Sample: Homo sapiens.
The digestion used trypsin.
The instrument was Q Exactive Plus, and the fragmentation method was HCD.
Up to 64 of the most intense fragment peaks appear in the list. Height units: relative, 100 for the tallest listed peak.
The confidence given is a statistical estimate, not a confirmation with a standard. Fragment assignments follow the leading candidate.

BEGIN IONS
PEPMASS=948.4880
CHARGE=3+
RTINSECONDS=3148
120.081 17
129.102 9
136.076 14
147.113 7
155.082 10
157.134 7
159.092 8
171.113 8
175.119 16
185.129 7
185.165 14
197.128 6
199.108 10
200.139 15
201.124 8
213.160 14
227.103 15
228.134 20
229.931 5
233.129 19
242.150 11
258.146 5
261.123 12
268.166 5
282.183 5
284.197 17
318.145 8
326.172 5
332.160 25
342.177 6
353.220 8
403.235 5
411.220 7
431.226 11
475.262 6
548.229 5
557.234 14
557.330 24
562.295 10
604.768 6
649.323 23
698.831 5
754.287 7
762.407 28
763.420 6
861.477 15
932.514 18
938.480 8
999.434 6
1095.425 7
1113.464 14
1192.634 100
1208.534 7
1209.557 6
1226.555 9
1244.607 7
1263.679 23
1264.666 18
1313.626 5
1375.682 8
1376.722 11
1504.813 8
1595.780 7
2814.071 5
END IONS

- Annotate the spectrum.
  175.119 y_1
475.262 y_4
562.295 y_5
649.323 y_6
762.407 y_7
861.477 y_8
932.514 y_9
1192.634 y_11
1263.679 y_12
1504.813 y_15
228.134 b_2
342.177 b_3
332.160 b_6++
1113.464 b_10
557.234 b_10++
1226.555 b_11
698.831 b_13++
548.229 b_10-H2O++
1208.534 b_11-H2O
604.768 b_11-H2O++
200.139 a_2
157.134 AL-CO internal
171.113 LG internal
185.129 AL internal
185.165 VL-CO internal
201.124 SI internal
213.160 VL internal
233.129 PY-CO internal
242.150 LGA internal
261.123 PY internal
282.183 LAP internal
284.197 ILG internal
353.220 ALAP internal
431.226 PYAV internal
136.076 imm(Y)

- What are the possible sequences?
  1. NLNPHSTM(+15.99)DSILGALAPYAVLSSSNVR: 99%

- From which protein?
  RNA-binding protein 10 (RBM10, P98175), residues 306 to 332.

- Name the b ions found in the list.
  b2, b3, b6, b10, b11 and b13.

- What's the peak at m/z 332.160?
  That's b_6++ at m/z 332.160, in other words the first 6 residues (NLNPHS), charge 2+.